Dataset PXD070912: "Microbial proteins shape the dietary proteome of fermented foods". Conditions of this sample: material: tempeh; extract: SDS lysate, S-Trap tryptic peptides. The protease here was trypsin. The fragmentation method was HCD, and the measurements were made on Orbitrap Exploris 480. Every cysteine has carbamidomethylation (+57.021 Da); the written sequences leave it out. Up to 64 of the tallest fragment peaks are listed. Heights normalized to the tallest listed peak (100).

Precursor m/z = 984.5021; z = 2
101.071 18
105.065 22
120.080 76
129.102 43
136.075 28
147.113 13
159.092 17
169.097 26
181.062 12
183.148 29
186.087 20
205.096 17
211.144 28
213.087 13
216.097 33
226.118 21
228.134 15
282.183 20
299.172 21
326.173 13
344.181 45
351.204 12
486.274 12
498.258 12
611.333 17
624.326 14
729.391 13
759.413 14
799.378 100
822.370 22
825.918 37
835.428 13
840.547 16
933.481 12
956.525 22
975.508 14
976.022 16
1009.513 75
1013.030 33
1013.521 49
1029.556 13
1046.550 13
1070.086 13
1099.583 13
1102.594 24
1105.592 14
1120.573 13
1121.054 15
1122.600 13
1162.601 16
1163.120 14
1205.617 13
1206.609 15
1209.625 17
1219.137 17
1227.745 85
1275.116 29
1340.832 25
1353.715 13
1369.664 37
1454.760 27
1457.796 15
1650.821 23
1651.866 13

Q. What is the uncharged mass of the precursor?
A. Take the m/z, subtract 1.00728, multiply what remains by 2, and you get 1966.990 Da.

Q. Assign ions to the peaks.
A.
120.080,Imm-F
129.102,y1-H2O
136.075,Imm-Y
147.113,y1
205.096,b2
282.183,int LPA
351.204,y3
486.274,b5
799.378,y7
825.918,y15^2+
975.508,precursor-H2O^2+
1009.513,y9
1105.592,y10-NH3
1122.600,y10
1209.625,y11
1369.664,y12
1650.821,y15

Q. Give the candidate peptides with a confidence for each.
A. GFLPAICSLPIPGYMFGK
Est. probability: 90%

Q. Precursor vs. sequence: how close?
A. Referenced to the computed m/z of 984.5097, the error is -7.7 ppm.

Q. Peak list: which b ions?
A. b2 and b5.